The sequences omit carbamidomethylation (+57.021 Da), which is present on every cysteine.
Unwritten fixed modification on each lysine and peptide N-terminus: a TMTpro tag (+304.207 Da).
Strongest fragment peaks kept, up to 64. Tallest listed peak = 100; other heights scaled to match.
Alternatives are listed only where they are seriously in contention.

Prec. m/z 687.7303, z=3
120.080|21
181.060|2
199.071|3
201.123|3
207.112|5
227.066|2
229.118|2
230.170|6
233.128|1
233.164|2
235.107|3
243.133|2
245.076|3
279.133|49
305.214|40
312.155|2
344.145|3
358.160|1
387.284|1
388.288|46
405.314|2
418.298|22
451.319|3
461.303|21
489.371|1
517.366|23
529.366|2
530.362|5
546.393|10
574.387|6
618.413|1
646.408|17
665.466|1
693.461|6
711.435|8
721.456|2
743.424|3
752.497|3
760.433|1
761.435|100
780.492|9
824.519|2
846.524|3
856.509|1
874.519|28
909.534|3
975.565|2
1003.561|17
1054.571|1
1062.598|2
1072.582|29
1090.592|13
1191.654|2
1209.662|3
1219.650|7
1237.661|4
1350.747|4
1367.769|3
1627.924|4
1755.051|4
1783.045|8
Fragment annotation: 120.080 -> imm(F); 201.123 -> internal VE-CO; 207.112 -> internal SF-CO; 227.066 -> internal ED-H2O; 229.118 -> internal VE; 235.107 -> internal SF; 243.133 -> internal LE; 245.076 -> internal ED; 279.133 -> y2+; 305.214 -> tag ion; 344.145 -> internal VED; 358.160 -> internal EDL; 418.298 -> b1+; 489.371 -> a2+; 517.366 -> b2+; 530.362 -> internal KP; 546.393 -> internal LK; 618.413 -> a3+; 646.408 -> b3+; 693.461 -> internal FLK; 711.435 -> y3+; 743.424 -> b4-H2O+; 761.435 -> b4+; 780.492 -> internal SFLK; 824.519 -> y4+; 846.524 -> a5+; 856.509 -> b5-H2O+; 874.519 -> b5+; 975.565 -> a6+; 1003.561 -> b6+; 1062.598 -> a7+; 1072.582 -> b7-H2O+; 1090.592 -> b7+; 1209.662 -> a8+; 1219.650 -> b8-H2O+; 1237.661 -> b8+; 1350.747 -> b9+; 1755.051 -> a10+; 1783.045 -> b10+
First choice: LVEDLESFLKPY, firm, 99%
Chemical formula: C85[13C]14H155N15[15N]4O27; Mass error: -0.0 ppm; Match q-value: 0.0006; Source protein: Sodium/potassium-transporting ATPase subunit beta-3 (Atp1b3, P97370); Location: 106-117; Protein's organism: Mus musculus; Peptide ends: one end was not made by the enzyme

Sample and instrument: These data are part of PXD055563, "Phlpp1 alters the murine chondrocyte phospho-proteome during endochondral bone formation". The sample analysed here came from Mus musculus. Sample conditions: material: chondrocytes; extract: total protein (unenriched); fraction: 11. enzyme=trypsin. Note that the instrument was Orbitrap Fusion Lumos.